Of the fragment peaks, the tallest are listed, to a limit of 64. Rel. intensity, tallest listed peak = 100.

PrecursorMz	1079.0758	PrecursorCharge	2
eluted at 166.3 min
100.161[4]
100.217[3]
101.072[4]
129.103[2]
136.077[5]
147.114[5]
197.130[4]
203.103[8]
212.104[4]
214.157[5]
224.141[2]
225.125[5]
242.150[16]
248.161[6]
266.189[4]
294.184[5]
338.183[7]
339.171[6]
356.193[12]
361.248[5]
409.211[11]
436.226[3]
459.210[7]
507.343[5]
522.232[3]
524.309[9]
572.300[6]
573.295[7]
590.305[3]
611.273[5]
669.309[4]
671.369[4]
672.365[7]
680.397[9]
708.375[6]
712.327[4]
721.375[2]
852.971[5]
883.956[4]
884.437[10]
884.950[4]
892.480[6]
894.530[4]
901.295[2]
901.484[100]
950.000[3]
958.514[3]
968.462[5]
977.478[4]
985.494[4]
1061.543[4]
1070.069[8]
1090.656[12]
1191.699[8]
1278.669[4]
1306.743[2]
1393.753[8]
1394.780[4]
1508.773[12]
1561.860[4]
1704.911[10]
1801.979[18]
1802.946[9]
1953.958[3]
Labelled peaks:
mz,ion
147.11,y1 +K
248.16,y2 +T
361.25,y3 +L
524.31,y4 +Y
680.40,y6 +GV
894.53,y8 +TL
1090.66,y10 +PV
1191.70,y11 +T
1306.74,y12 +D
1393.75,y13 +S
1508.77,y14 +D
1704.91,y16 +PV
852.97,y16^2+
1801.98,y17 +P
901.48,y17^2+
958.51,y18^2+ +N
242.15,b2 +QL
356.19,b3 +N
129.10,y1-18
892.48,y17-18^2+
950.00,y18-17^2+
224.14,b2-18
225.13,b2-17
338.18,b3-18
339.17,b3-17
436.23,b4-17
101.07,a1
214.16,a2
1070.07,prec-18^2+
197.13,internal PV
212.10,internal NP
294.18,internal PPV
409.21,internal PPVD
611.27,internal PPVDSD
136.08,Y immonium
Proposed sequence: QLNPPVDSDTPVTLGVYLTK - 99%
Modifications: none
Elemental formula: C97H157N23O32
Precursor error: +0.3 ppm
Cleavages seen: 14 of 19
Taxon: Gallus gallus
Specificity: one end was not made by the enzyme
Order not fixed by the main ion series: Q1-L2, P5-V6, P11-V12, T13-L14, G15-V16

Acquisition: Sample conditions: organism: Gallus gallus; fraction: high-pH fraction 7. Digest: trypsin. Measured on Q Exactive (HCD).